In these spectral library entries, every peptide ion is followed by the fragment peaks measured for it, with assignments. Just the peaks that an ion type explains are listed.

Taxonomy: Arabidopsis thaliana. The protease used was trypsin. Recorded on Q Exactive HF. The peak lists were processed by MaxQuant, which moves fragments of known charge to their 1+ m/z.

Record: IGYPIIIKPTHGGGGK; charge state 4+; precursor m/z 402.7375
129.102   0.259 [y1-H2O] | 130.087   0.020 [y1-NH3] | 136.076   0.287 [imm. Y] | 143.118   0.012 [a2] | 147.113   0.022 [y1]
171.113   0.036 [b2] | 183.149   0.302 [internal PI-CO] | 193.097   0.314 [internal GY-CO] | 199.180   0.101 [internal II-CO] | 211.144   0.239 [internal PI]
221.091   0.039 [internal GY] | 227.176   0.072 [internal II] | 242.186   0.044 [internal IK] | 256.632   0.011 [y6^2] | 318.144   0.020 [internal GYP]
318.181   0.011 [y4] | 324.228   0.127 [internal PII] | 375.200   0.079 [y5] | 393.240   0.012 [y12^3] | 411.222   0.024 [y9-NH3^2]
431.226   0.012 [b4] | 437.313   0.021 [internal PIII] | 512.254   0.039 [y6] | 523.808   0.024 [y11-H2O^2] | 613.305   0.033 [y7]
692.347   0.035 [y8-H2O] | 710.358   0.507 [y8] | 838.453   0.283 [y9] | 951.535   0.187 [y10] | 1064.621   0.390 [y11]
1177.707   0.191 [y12] | 1274.757   1.000 [y13]
Est. probability: 99%

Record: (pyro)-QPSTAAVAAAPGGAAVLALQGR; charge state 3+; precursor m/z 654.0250
143.081   0.040 [internal AA] | 143.118   0.025 [internal AV-CO] | 155.081   0.037 [internal PG] | 169.097   0.019 [internal AP] | 171.113   0.041 [internal AV]
175.119   0.033 [y1] | 209.092   0.051 [b2] | 212.103   0.062 [internal PGG] | 214.119   0.026 [internal AAA] | 232.141   0.059 [y2]
242.150   0.097 [internal LQ] | 283.139   0.120 [internal APGG] | 313.186   0.079 [internal ALQ] | 354.178   0.159 [internal PGGAA] | 360.198   0.101 [y3]
379.161   0.255 [b4-H2O] | 397.171   0.091 [b4] | 440.214   0.020 [a5] | 450.197   0.359 [b5-H2O] | 453.247   0.147 [internal PGGAAV]
468.208   0.339 [b5] | 473.283   0.216 [y4] | 521.236   0.034 [b6-H2O] | 539.245   0.450 [b6] | 544.320   0.426 [y5]
638.311   0.212 [b7] | 657.404   0.534 [y6] | 709.350   0.140 [b8] | 756.472   0.248 [y7] | 780.386   0.093 [b9]
827.510   0.202 [y8] | 851.426   0.084 [b10] | 898.548   0.043 [y9] | 955.572   0.066 [y10] | 1012.587   0.136 [y11]
1109.642   1.000 [y12] | 1133.560   0.035 [b14] | 1180.681   0.129 [y13]
Est. probability: 99%

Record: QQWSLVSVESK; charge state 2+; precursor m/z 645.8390
129.102   0.053 [y1-H2O] | 130.086   0.022 [y1-NH3] | 147.113   0.075 [y1] | 159.092   0.727 [imm. W] | 173.128   0.014 [internal SL-CO]
187.108   0.044 [internal VS] | 201.123   0.035 [internal SL] | 216.134   0.031 [y2-H2O] | 234.145   0.287 [y2] | 240.098   0.206 [b2-NH3]
246.124   0.092 [internal WS-CO] | 256.108   0.058 [internal WS-H2O] | 274.119   0.073 [internal WS] | 316.151   0.035 [internal SVE] | 345.176   0.111 [y3-H2O]
363.187   0.200 [y3] | 426.177   0.326 [b3-NH3] | 462.255   0.134 [y4] | 513.209   0.273 [b4-NH3] | 549.288   1.000 [y5]
626.289   0.049 [b5-NH3] | 648.356   0.801 [y6] | 761.441   0.398 [y7] | 848.473   0.525 [y8] | 1017.522   0.150 [y9-NH3]
1034.551   0.190 [y9]
Est. probability: 99%